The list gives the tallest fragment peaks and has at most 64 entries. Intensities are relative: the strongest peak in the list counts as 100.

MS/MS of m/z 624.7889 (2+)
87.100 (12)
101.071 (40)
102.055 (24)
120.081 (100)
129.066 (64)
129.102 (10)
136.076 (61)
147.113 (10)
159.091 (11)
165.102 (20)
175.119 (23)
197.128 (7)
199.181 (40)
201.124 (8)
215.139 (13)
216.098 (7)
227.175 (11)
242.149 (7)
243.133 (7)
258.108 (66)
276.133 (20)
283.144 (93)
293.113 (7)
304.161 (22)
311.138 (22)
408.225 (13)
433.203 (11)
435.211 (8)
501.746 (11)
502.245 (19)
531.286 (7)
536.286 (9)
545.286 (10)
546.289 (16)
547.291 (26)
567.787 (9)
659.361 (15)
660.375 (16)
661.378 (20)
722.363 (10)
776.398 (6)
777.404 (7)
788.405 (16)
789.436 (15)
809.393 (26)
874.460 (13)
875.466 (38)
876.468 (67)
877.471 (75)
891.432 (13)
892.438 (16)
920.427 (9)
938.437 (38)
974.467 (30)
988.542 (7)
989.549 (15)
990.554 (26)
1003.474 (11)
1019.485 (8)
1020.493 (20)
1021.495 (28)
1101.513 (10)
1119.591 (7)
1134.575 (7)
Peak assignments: 101.07 imm(Q), 102.06 imm(E), 120.08 imm(F), 129.10 y1-H2O, 136.08 imm(Y), 147.11 y1, 159.09 imm(W), 283.14 a2, 311.14 b2, 408.23 y3, 536.29 y4, 722.36 y5, 809.39 y6, 920.43 y7-H2O, 938.44 y7, 1101.51 y8
Candidate sequences:
  FYESWQNFK [0.99]
Theoretical neutral mass: 1247.5611 Da | Mass error: +1.7 ppm | Matched intensity: 34% | Bonds covered: 7 of 8 | Species: Psylliodes chrysocephalus | Residues the ladder does not order: N7-F8

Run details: The sample was prepared from Psylliodes chrysocephalus. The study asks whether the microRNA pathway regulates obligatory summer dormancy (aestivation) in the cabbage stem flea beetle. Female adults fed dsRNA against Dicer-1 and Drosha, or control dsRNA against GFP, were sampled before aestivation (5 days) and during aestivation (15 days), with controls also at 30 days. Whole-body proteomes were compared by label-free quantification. Experimental condition: material: whole body, adult females (pool of 4). Proteolytic enzyme: trypsin. Which instrument and fragmentation? Q Exactive and HCD.